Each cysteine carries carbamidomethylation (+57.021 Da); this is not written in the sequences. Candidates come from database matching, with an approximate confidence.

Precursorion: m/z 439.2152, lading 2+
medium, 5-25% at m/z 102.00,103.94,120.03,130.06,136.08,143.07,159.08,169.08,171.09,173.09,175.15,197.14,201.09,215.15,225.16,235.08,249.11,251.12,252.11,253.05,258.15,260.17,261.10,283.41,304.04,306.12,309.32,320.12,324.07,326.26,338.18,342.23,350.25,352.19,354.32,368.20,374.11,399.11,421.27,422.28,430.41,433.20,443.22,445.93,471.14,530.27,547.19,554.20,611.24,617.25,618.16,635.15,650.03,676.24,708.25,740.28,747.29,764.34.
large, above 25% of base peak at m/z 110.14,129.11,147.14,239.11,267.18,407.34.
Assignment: HEGFM[Oxidation]LK [99%]
PTMs: oxidation on M5
Chemical formula: C39H60N10O11S
Mass error: -0.6 ppm
Matched intensity: 37%
Backbone bonds with an ion: 6 of 6
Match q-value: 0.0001
Observed mass: 876.416 Da
Order not shown by the fragments: none
Fragment annotation:
120.03	immonium F
129.11	y1-H2O
147.14	y1
239.11	a2
249.11	b2-H2O
260.17	y2
267.18	b2
306.12	b3-H2O or y5^2+
324.07	b3
407.34	y3
430.41	parent-H2O^2+
471.14	b4
554.20	y4
611.24	y5
618.16	b5
740.28	y6

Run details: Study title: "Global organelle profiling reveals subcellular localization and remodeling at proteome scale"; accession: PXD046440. Species in the dataset: Homo sapiens and Human coronavirus OC43. Conditions of this sample: strain: HEK293; material: cells. enzyme=trypsin. MS instrument: Orbitrap Fusion Lumos | fragmentation: HCD. MS2 resolution: low (0.5 m/z tolerance).